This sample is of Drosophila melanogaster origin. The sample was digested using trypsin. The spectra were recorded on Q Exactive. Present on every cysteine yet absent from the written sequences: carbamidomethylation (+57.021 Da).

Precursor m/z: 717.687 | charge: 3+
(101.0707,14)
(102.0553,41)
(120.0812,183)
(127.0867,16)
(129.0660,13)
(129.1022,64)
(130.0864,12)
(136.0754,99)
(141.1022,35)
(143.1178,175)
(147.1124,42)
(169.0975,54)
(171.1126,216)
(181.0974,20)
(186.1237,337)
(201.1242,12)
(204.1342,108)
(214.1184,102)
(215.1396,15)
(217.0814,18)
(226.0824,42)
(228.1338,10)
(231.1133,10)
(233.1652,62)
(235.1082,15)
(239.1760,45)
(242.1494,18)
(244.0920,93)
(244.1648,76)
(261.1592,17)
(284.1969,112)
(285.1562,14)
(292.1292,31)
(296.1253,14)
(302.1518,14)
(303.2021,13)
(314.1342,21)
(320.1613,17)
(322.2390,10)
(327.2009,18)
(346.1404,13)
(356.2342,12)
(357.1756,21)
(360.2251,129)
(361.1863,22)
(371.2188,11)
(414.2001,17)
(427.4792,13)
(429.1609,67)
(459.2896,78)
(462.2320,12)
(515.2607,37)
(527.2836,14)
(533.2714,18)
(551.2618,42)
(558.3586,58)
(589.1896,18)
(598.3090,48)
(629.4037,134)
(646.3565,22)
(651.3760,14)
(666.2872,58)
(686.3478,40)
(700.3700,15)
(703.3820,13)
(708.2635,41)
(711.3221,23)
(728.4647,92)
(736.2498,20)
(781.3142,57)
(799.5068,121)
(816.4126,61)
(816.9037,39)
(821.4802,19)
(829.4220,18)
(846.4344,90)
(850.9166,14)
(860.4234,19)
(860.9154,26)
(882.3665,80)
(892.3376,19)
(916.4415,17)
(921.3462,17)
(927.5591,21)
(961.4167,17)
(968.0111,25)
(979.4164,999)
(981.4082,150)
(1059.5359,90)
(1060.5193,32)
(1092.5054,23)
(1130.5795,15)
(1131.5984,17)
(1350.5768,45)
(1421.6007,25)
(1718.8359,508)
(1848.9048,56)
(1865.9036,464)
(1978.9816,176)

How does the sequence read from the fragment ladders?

In neutral form, the 3+ precursor at m/z 717.687 has a mass of 2150.039 Da.

Here is the y series, read from the C-terminus and starting from water plus a proton (19.018):
y1 147.1124: +128.0946 = K
y2 244.1648: +97.0524 = P
y4 551.2618: +307.0970 = a gap, perhaps C(+57.02) + F
y5 666.2872: +115.0254 = D
y6 781.3142: +115.0270 = D
y7 882.3665: +101.0523 = T
y8 979.4164: +97.0499 = P
y9 1092.5054: +113.0890 = L/I
Taking the last y ion from MH+ leaves 1058.54 = a gap that this step does not resolve

The b series is read from the N-terminus and starts from a proton (1.007):
b2 214.1184: +213.1111 = a gap, perhaps G + R, or N + V
b3 361.1863: +147.0679 = F
b4 462.2320: +101.0457 = T
b5 533.2714: +71.0394 = A
b6 646.3565: +113.0851 = L/I
b7 703.3820: +57.0255 = G
b ion 1059.5359: +356.1539 = a gap that this step does not resolve

Putting the steps together: <213.1111>FTALG<356.1539>LPTDD<307.0970>PK. This is not a full sequence. L = Leu or Ile.

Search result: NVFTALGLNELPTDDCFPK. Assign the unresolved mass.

- NV: calculated 213.111, observed 213.1111
- LNE: calculated 356.170, observed 356.1539
- C[Carbamidomethyl]F: calculated 307.099, observed 307.0970
Peptide mass: 2150.035 Da (calculated).

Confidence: 99%
Matched peaks: 147.1124 y1 | 244.1648 y2 | 551.2618 y4 | 666.2872 y5 | 781.3142 y6 | 882.3665 y7 | 979.4164 y8 | 1092.5054 y9 | 214.1184 b2 | 361.1863 b3 | 462.2320 b4 | 533.2714 b5 | 646.3565 b6 | 703.3820 b7 | 1059.5359 b10 | 129.1022 y1-H2O | 130.0864 y1-NH3 | 961.4167 y8-H2O | 515.2607 b5-H2O | 686.3478 b7-NH3 | 186.1237 a2 | 242.1494 int. ALG | 284.1969 int. LGL | 285.1562 int. GLN | 296.1253 int. PTD-H2O | 302.1518 int. FTA-H2O | 314.1342 int. PTD | 320.1613 int. FTA | 357.1756 int. LNE | 414.2001 int. GLNE | 429.1609 int. PTDD | 589.1896 int. PTDDC | 102.0553 imm E | 120.0812 imm F